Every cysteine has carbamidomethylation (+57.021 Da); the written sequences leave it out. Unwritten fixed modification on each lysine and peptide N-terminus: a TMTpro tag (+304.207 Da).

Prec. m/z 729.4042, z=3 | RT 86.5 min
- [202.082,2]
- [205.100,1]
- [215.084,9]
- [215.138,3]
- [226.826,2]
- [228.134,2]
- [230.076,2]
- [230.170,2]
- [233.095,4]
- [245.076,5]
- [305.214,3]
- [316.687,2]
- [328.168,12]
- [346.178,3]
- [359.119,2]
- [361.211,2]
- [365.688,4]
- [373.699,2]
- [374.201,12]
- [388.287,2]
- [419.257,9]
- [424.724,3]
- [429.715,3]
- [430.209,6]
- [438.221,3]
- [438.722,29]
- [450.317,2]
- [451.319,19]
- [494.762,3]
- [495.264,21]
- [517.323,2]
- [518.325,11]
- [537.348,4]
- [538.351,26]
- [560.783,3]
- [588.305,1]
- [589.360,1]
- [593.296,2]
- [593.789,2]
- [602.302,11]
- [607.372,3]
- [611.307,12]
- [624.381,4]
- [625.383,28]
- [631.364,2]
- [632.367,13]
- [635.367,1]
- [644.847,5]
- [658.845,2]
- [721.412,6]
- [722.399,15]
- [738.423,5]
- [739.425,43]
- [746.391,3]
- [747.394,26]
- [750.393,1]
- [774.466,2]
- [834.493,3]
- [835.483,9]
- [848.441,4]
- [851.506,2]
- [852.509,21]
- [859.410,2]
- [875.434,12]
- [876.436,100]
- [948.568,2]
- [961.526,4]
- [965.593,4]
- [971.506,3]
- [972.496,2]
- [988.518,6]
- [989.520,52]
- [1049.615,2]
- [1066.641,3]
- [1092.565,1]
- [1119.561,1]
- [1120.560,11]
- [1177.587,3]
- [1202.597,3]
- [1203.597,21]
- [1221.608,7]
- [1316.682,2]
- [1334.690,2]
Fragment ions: 202.082 internal-NS, 205.100 internal-MT-CO, 215.084 internal-MT-H2O, 215.138 internal-TL, 228.134 internal-LN, 230.076 internal-ND, 233.095 internal-MT, 245.076 internal-DE, 305.214 cleaved tag, 328.168 internal-LMT-H2O, 346.178 internal-LMT, 359.119 internal-NDE, 361.211 y4-H2O^2+, 419.257 b1, 451.319 y1, 518.325 b2, 538.351 y2, 607.372 y3-H2O, 625.383 y3, 632.367 b3, 721.412 y4-H2O, 722.399 y4-NH3, 739.425 y4, 747.394 b4, 834.493 y5-H2O, 835.483 y5-NH3, 848.441 a5, 852.509 y5, 859.410 b5-NH3, 876.436 b5, 948.568 y6-NH3, 961.526 a6, 965.593 y6, 971.506 b6-H2O, 972.496 b6-NH3, 989.520 b6, 1049.615 y7-NH3, 1066.641 y7, 1092.565 a7, 1120.560 b7, 1203.597 b8-H2O, 1221.608 b8, 1316.682 b9-H2O, 1334.690 b9
Rank 1: NVNDELMTLLNSSK
Est. probability: 99%
Elemental formula: C81[13C]14H162N20[15N]4O31S; Calculated mass: 2185.1910 Da; Mass error: -0.1 ppm; Source protein: Iron-containing redox enzyme family protein (Bd2464, Q6MKD5); Residues the ladder does not order: none

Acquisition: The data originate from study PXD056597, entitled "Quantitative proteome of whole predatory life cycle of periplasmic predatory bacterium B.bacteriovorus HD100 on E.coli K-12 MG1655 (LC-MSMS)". The sample was sourced from Bdellovibrio bacteriovorus HD100. The sample: strain: HD100 and K-12 MG1655; material: cell pellet; genotype: wild type; medium: Ca/HEPES buffer. Cleavage enzyme: trypsin. Note that the instrument was Orbitrap Fusion Lumos.